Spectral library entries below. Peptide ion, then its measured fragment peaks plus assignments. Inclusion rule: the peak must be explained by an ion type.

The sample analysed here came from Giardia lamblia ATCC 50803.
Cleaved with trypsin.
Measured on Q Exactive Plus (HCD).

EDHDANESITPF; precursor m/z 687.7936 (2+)
102.055 7 a1
110.072 12 H immonium
120.081 21 F immonium
171.113 5 int TP-CO
173.128 4 int SI-CO
187.144 6 int IT-CO
197.129 5 int IT-H2O
199.108 5 int TP
201.124 13 int SI
215.139 8 int IT
263.139 100 y2
364.187 11 y3
497.162 4 b4
568.199 5 b5
682.236 5 b6
793.276 4 b7-H2O
811.285 7 b7
880.304 8 b8-H2O
881.293 3 b8-NH3
898.318 7 b8
993.386 6 b9-H2O
1011.401 3 b9
1094.437 8 b10-H2O
1112.452 4 b10
Match confidence: very strong, 99%

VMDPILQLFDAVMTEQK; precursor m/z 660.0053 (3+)
147.113 17 y1
183.149 44 int PI-CO
203.121 75 a2
211.145 30 int PI
213.088 6 int DP
231.117 29 b2
242.150 38 int LQ
257.162 7 y2-H2O
258.144 28 y2-NH3
263.103 24 int FD
275.171 28 y2
286.139 17 int DAV
324.228 27 int PIL
326.171 34 int DPI
334.140 15 int FDA
346.144 32 b3
355.235 6 int ILQ
376.186 11 int LFD
386.204 25 y3-H2O
404.215 19 y3
439.255 15 int DPIL
443.197 16 b4
452.286 36 int PILQ
504.244 7 int QLFD
505.260 82 y4
528.286 17 a5
556.280 53 b5
618.286 12 y5-H2O
636.301 100 y5
669.364 50 b6
735.371 46 y6
797.422 68 b7
806.406 52 y7
903.424 7 y8-H2O
910.506 41 b8
921.433 96 y8
1050.497 6 y9-H2O
1068.505 63 y9
1181.596 30 y10
1422.722 6 y12
Match confidence: very strong, 99%